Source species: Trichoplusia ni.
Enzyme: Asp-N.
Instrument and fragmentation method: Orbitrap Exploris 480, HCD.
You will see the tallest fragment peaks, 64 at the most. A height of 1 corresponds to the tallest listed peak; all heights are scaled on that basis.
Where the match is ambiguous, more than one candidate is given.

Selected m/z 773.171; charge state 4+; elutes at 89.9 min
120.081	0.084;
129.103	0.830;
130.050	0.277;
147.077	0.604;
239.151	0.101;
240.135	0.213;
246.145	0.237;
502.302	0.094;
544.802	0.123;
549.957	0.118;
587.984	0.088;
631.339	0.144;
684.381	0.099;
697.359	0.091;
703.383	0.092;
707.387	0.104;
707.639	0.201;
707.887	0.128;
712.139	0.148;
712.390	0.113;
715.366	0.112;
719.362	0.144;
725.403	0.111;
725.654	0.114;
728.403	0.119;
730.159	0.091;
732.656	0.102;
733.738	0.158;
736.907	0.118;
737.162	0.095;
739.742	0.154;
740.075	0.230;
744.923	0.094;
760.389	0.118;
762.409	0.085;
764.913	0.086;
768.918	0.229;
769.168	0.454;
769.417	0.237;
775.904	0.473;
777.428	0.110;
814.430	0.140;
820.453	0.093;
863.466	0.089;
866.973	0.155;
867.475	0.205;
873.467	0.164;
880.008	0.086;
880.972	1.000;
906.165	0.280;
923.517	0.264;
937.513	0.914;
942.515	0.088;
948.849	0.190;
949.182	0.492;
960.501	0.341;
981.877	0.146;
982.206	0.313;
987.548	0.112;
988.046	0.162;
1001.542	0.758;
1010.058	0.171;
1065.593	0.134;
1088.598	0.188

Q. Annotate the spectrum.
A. 147.08 y(1) +Q, 246.15 y(2) +V, 502.30 y(4) +KQ, 631.34 y(5) +E, 760.39 y(6) +E, 873.47 y(7) +L, 960.50 y(8) +S, 1088.60 y(9) +K, 544.80 y(9)++, 719.36 b(11)++, 775.90 b(12)++ +I, 549.96 b(13)+++ +P, 880.97 b(14)++ +L, 937.51 b(15)++ +L, 1001.54 b(16)++ +Q, 1065.59 b(17)++ +K, 739.74 b(18)+++ +S, 777.43 b(19)+++ +L, 820.45 b(20)+++ +E, 863.47 b(21)+++ +E, 906.17 b(22)+++ +K, 948.85 b(23)+++ +Q, 981.88 b(24)+++ +V, 130.05 y(1)-NH3, 768.92 prec-NH3++++, 120.08 F immonium, 740.08 b(18)+++ iso1, 769.17 prec-NH3++++ iso1, 769.42 prec-NH3++++ iso2, 949.18 b(23)+++ iso1, 982.21 b(24)+++ iso1

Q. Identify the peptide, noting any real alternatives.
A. DYFERAKRLEEIPLLQKSLEEKQVQ (prob. 0.99)

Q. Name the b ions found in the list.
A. b11, b12, b13, b14, b15, b16, b17, b18, b19, b20, b21, b22, b23 and b24.

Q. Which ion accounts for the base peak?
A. m/z 880.972 is due to b(14)++, that is, the first 14 residues (DYFERAKRLEEIPL), charge 2+.